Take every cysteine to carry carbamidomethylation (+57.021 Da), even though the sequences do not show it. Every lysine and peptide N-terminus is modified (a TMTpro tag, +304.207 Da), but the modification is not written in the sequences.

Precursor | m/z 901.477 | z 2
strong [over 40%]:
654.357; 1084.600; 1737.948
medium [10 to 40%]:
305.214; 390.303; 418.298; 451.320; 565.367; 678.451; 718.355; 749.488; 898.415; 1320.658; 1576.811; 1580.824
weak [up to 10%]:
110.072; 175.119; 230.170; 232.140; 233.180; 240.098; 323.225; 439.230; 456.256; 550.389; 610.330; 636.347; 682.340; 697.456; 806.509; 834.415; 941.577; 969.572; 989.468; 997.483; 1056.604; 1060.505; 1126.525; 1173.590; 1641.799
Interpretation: LFLAGYDPTPTM[Oxidation]R
Match confidence: firm, 99%
Lower-ranked matches: none
Mods: oxidation on M12
Share of listed intensity explained: 57%
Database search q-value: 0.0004
Protein match: Vacuolar protein sorting-associated protein 26A (LOC103059901, A0A9F2NW83)
Position in protein: 79-91
Species: Python bivittatus
Neutral mass: 1800.939 Da
Fragment ions: 654.357 [y6-CH4SO], 1084.600 [b7], 418.298 [b1], 718.355 [y6], 565.367 [b2], 678.451 [b3], 305.214 [whole tag], 1320.658 [y12-CH4SO], 749.488 [b4], 390.303 [a1], 175.119 [y1], 1060.505 [y10-CH4SO], 989.468 [y9-CH4SO], 806.509 [b5], 941.577 [a6], 1173.590 [y11-CH4SO], 969.572 [b6], 456.256 [y4-CH4SO], 1056.604 [a7]

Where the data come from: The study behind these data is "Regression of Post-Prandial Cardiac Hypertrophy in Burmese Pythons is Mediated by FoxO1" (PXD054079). Source organism: Python bivittatus. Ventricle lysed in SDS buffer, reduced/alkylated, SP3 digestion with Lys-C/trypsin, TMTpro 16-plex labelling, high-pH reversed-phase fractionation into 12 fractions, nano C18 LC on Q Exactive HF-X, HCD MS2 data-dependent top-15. Sample details: material: heart ventricle tissue; mixed: pooled feeding timepoints (TMT multiplex). The proteins had been digested by trypsin. For these measurements the instrument was Q Exactive HF-X. Processing: isotope clusters collapsed and converted to charge 1; other peaks left as measured.